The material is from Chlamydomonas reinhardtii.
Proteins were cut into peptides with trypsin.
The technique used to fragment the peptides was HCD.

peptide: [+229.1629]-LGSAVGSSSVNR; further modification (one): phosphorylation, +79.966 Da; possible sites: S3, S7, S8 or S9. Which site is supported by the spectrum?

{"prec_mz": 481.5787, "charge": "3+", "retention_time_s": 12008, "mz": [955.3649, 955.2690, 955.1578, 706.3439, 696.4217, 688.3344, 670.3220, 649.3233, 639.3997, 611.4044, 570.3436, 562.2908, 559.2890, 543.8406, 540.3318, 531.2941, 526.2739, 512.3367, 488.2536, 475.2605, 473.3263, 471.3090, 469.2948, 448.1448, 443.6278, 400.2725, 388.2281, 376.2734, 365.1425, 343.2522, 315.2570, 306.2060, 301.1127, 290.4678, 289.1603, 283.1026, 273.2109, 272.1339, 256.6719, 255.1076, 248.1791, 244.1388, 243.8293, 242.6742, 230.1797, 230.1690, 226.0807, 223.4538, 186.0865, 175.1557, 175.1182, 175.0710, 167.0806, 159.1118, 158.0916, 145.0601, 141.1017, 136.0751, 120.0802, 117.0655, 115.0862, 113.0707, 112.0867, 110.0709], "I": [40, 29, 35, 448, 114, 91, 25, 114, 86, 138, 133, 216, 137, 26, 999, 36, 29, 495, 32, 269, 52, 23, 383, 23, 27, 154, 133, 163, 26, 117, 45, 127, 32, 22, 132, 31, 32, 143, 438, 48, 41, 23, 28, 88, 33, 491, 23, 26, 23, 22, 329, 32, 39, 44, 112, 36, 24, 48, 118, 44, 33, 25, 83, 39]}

y6 at 649.3233 and y7 at 706.3439: consistent with S3, not with S7. Take y5 at 562.2908, y6 at 649.3233 and y7 at 706.3439: this evidence fits S3 and not S8. Judged by y4 at 475.2605, y5 at 562.2908 and y7 at 706.3439, the fit is to S3 and not to S9. The modification resides on S3; written in full, [+229.1629]-LGS[+79.9663]AVGSSSVNR.

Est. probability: 0.99
Interpreted peaks: 112.0867: immonium R-17, 117.0655: GS-28 internal, 145.0601: GS internal, 158.0916: y1-17, 175.0710: SS internal, 175.1182: y1, 230.1690: intact tag, 272.1339: y2-17, 289.1603: y2, 315.2570: a1, 343.2522: b1, 388.2281: y3, 400.2725: b2, 469.2948: b3-98, 475.2605: y4, 540.3318: b4-98, 562.2908: y5, 639.3997: b5-98, 649.3233: y6, 688.3344: y7-18, 696.4217: b6-98, 706.3439: y7